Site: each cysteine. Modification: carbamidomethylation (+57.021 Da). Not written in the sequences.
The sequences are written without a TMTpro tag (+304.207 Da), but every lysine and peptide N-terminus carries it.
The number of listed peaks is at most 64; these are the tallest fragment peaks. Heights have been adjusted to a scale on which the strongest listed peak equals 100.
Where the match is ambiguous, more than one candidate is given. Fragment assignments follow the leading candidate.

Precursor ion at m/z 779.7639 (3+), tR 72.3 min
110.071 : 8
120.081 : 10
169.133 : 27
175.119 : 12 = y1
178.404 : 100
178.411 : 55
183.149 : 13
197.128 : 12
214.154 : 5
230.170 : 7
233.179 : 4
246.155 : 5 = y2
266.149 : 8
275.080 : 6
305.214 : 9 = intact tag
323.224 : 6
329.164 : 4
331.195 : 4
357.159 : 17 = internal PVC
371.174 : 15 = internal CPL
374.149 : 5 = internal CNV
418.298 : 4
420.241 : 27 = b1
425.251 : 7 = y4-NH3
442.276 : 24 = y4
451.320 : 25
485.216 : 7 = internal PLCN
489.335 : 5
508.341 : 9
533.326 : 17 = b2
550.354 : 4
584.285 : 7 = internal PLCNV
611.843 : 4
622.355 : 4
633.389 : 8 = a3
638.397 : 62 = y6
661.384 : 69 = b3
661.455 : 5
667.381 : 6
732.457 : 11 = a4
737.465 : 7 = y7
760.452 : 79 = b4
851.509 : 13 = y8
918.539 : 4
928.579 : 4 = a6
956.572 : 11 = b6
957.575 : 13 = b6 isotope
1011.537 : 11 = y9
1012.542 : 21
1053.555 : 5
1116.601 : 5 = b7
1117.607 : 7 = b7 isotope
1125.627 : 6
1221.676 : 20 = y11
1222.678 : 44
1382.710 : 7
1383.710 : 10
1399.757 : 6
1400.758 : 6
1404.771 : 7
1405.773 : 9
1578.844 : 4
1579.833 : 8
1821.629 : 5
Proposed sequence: DIQVPVCPLCNVPVPVAR
Est. probability: 0.99
Other contenders: n/a
Chemical formula: C97[13C]7H174N26[15N]2O28S2 | Theoretical neutral mass: 2336.2669 Da | Error: +1.3 ppm | Bond coverage: 13 of 17 | Source protein: AN1-type zinc finger protein 2B (ZFAND2B, Q8WV99) | Neutral mass: 2336.270 Da | Order taken from the database: P5-V6, P8-L9, P13-V14, P15-V16

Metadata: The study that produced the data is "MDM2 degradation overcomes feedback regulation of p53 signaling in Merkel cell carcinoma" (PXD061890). The sample analysed here came from Homo sapiens. The digestion used trypsin. Mass spectrometer Orbitrap Fusion Lumos, fragmentation HCD.